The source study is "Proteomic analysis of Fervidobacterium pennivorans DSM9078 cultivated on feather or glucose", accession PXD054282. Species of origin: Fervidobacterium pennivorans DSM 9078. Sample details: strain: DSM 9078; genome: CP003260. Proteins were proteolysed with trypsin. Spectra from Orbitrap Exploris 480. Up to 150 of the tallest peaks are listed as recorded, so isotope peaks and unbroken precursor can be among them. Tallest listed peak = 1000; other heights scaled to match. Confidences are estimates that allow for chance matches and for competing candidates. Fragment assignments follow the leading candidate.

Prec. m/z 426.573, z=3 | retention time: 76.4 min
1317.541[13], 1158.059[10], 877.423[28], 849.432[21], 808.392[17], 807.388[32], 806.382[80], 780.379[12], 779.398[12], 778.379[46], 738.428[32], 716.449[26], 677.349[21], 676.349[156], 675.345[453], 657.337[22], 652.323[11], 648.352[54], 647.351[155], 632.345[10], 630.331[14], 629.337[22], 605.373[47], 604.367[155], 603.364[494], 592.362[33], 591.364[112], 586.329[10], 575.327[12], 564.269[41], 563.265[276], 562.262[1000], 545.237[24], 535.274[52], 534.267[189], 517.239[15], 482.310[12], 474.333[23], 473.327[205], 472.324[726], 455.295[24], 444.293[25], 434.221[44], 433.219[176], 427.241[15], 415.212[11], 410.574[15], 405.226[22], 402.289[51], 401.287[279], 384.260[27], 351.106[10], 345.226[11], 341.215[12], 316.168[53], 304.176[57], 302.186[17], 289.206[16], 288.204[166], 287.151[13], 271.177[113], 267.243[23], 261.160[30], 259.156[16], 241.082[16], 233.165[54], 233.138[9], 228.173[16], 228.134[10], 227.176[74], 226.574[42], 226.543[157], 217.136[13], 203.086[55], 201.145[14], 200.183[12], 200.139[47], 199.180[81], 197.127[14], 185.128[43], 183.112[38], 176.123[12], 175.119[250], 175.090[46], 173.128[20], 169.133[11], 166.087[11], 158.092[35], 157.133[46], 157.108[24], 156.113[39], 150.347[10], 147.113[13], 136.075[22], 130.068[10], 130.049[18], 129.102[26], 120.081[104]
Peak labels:
y1	175.12
y2	288.20
y3	401.29
y3++	201.15
y4	472.32
y5	603.36
y5++	302.19
y6	716.45
b2	304.18
b3	433.22
b4	562.26
b5	675.35
b6	806.38
b7	877.42
y1-H2O	157.11
y1-NH3	158.09
y2-NH3	271.18
y3-NH3	384.26
y4-NH3	455.30
b2-NH3	287.15
b3-H2O	415.21
b4-NH3	545.24
b5-H2O	657.34
a3	405.23
a4	534.27
a5	647.35
a7	849.43
int(AL-CO)	157.13
int(MA-CO)	175.09
int(AL)	185.13
int(LI-CO)	199.18
int(MA)	203.09
int(LI)	227.18
int(IMA)	316.17
imm(F)	120.08
y1 isotope	176.12
int(LI-CO) isotope	200.18
y2 isotope	289.21
y3 isotope	402.29
b3 isotope	434.22
y4 isotope	473.33
y4 2nd isotope	474.33
a4 isotope	535.27
b4 isotope	563.27
b4 2nd isotope	564.27
y5 isotope	604.37
y5 2nd isotope	605.37
a5 isotope	648.35
b5 isotope	676.35
b5 2nd isotope	677.35
b6 isotope	807.39
b6 2nd isotope	808.39
Proposed sequence: RFEEIMALIR
Conf.: confident, 99%
Calculated mass: 1276.6962 Da
Share of listed intensity explained: 85%
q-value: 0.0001
Source protein: Valine--tRNA ligase (valS, H9UBI1)
Location: 718-727
Neutral mass: 1276.697 Da
Apparently also in the isolation window: IFFVGLR [z=2] - b2 261.16, y3 345.23, y4 444.29, y5 591.36, y6 738.43